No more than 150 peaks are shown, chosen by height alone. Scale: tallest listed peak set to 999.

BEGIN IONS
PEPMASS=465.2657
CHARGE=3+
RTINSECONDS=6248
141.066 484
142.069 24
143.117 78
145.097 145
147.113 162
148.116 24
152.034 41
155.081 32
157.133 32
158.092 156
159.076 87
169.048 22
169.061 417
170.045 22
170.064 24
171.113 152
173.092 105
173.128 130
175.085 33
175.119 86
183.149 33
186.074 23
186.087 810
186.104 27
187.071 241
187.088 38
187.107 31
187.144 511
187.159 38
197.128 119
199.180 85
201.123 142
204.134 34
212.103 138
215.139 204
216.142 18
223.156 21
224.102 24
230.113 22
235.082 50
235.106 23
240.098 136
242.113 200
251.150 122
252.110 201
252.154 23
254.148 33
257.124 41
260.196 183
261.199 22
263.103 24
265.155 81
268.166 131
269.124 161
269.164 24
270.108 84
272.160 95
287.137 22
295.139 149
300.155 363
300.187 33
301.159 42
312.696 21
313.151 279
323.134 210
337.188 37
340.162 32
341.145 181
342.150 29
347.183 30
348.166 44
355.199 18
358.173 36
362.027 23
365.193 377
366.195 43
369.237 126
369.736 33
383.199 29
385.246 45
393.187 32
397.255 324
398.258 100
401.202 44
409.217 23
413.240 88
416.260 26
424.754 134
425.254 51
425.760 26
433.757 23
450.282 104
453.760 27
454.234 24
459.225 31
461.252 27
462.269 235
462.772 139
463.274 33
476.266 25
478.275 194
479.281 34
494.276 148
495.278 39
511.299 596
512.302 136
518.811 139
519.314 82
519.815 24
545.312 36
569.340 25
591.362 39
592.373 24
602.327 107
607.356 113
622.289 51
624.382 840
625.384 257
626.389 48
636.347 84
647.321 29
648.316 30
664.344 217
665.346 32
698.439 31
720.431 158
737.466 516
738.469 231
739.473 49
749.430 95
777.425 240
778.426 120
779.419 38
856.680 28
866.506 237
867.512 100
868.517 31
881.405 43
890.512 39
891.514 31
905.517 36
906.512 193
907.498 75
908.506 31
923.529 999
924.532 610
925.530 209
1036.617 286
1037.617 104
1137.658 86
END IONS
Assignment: ANATLGEIINHLK
P(correct): 99%
Formula: C61H104N18O19 | Share of listed intensity explained: 73% | Backbone bonds with an ion: 11 of 12 | Protein match: oxoglutarate dehydrogenase (succinyl-transferring) (sucA, Q6MJP2) | Location: 110-122 | Taxon: Bdellovibrio bacteriovorus | Order not fixed by the main ion series: A1-N2
Ion assignments: y1 at 147.113 | y2 at 260.196 | y3 at 397.255 | y4 at 511.299 | y5 at 624.382 | y5 2+ at 312.696 | y6 at 737.466 | y6 2+ at 369.237 | y7 at 866.506 | y7 2+ at 433.757 | y8 at 923.529 | y8 2+ at 462.269 | y9 at 1036.617 | y9 2+ at 518.811 | y10 at 1137.658 | y10 2+ at 569.340 | b2 at 186.087 | b3 at 257.124 | b4 at 358.173 | y4-NH3 at 494.276 | y5-NH3 at 607.356 | y7-H2O 2+ at 424.754 | y8-H2O at 905.517 | y8-NH3 at 906.512 | y8-NH3 2+ at 453.760 | b2-NH3 at 169.061 | b3-NH3 at 240.098 | b4-H2O at 340.162 | b4-NH3 at 341.145 | b5-NH3 at 454.234 | a2 at 158.092 | internal LG-CO at 143.117 | internal AT-CO at 145.097 | internal AT-H2O at 155.081 | internal GE-CO at 159.076 | internal LG at 171.113 | internal AT at 173.092 | internal GE at 187.071 | internal TL-CO at 187.144 | internal TL-H2O at 197.128 | internal TL at 215.139 | internal HL-CO at 223.156 | internal HL at 251.150 | internal NH at 252.110 | internal TLG-H2O at 254.148 | internal NAT-H2O at 269.124 | internal TLG at 272.160 | internal NAT at 287.137 | internal LGE at 300.155 | internal INH at 365.193 | internal TLGE at 401.202 | internal LGEI at 413.240 | internal IINH at 478.275 | y1 M+1 at 148.116 | b2-NH3 M+1 at 170.064 | internal TL M+1 at 216.142 | internal HL M+1 at 252.154 | y2 M+1 at 261.199 | internal LGE M+1 at 301.159 | b4-NH3 M+1 at 342.150 | internal INH M+1 at 366.195 | y6 2+ M+1 at 369.736 | y3 M+1 at 398.258 | y7-H2O 2+ M+1 at 425.254 | y8 2+ M+1 at 462.772 | y8 2+ M+2 at 463.274 | internal IINH M+1 at 479.281 | y4-NH3 M+1 at 495.278 | y4 M+1 at 512.302 | y9 2+ M+1 at 519.314 | y9 2+ M+2 at 519.815 | y5 M+1 at 625.384 | y5 M+2 at 626.389 | y6 M+1 at 738.469 | y6 M+2 at 739.473 | y7 M+1 at 867.512 | y7 M+2 at 868.517 | y8 M+1 at 924.532 | y8 M+2 at 925.530 | y9 M+1 at 1037.617

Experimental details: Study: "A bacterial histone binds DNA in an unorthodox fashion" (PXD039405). Sample details: organism: Bdellovibrio bacteriovorus; material: cells; extract: whole cell extract; method: Q Exactive, HCD, 120 min gradient. Proteins were subjected to digestion with trypsin. Fragmentation mode: HCD.